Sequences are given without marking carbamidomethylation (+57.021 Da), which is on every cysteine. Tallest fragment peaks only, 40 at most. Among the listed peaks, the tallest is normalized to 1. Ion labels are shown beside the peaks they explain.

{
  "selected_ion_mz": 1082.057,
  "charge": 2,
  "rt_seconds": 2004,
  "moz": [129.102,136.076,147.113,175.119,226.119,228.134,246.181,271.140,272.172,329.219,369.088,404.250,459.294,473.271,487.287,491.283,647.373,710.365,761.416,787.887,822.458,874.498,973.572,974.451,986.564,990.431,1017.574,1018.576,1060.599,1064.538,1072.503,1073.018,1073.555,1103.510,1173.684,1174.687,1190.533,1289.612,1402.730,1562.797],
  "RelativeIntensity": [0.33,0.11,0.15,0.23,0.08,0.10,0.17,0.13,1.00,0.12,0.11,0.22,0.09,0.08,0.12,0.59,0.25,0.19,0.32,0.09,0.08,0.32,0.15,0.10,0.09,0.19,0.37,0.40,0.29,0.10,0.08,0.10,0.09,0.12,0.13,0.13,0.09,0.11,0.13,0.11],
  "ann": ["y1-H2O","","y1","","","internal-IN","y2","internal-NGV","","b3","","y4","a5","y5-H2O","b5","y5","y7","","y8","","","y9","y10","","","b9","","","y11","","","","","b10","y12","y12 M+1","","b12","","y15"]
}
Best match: KVTSANCNDLSVINGVSGTVK - 99%
PTMs: only the fixed ones
Chemical formula: C89H155N27O33S

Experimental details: Organism(s): Prevotella intermedia ATCC 25611 = DSM 20706. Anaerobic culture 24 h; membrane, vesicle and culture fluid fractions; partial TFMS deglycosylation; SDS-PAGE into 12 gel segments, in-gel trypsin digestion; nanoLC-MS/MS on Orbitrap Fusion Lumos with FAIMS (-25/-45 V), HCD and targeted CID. Experimental condition: strain: ATCC 25611; medium: brain-heart infusion and tryptic soy broth with hemin, vitamin K and cysteine; time: 24 h growth. Protease: trypsin. Spectrometer: Orbitrap Fusion Lumos.